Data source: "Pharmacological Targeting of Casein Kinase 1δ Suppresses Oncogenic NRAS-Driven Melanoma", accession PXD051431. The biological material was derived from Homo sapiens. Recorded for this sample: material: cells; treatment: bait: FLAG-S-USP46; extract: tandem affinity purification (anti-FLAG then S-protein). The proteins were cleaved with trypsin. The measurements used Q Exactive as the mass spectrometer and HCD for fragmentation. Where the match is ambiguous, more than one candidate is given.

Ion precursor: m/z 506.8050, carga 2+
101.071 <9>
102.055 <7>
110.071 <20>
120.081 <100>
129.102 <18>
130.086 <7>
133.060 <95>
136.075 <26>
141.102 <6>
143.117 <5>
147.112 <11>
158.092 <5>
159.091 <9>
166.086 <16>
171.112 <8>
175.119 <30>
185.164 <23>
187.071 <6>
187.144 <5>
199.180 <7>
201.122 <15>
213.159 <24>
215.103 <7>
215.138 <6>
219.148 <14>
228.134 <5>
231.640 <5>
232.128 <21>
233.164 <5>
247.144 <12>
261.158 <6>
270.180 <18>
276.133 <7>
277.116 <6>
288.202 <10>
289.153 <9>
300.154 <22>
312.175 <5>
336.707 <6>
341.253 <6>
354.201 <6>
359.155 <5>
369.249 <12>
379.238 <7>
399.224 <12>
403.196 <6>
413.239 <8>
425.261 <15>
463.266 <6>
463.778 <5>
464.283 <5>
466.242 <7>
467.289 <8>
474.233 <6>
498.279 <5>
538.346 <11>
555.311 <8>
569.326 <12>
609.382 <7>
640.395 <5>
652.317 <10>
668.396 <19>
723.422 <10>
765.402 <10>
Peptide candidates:
#1 IGELVGVLVN - confident, 99%
Chemical formula: C46H81N11O14
Calculated monoisotopic mass: 1011.5964 Da
Precursor error: -1.0 ppm
Explained intensity: 30%
Bonds covered: 7 of 9
Source protein: Unconventional myosin-Id (MYO1D, O94832)
Precursor neutral mass: 1011.595 Da
Specificity: one end was not made by the enzyme
Residues the ladder does not order: I1-G2, V5-G6
Ions assigned: 102.055 -> imm E; 133.060 -> y1; 143.117 -> a2; 171.112 -> b2; 215.103 -> y2-NH3; 232.128 -> y2; 270.180 -> internal-LVG; 300.154 -> b3; 369.249 -> internal-LVGV; 399.224 -> internal-GELV; 413.239 -> b4; 569.326 -> b6; 668.396 -> b7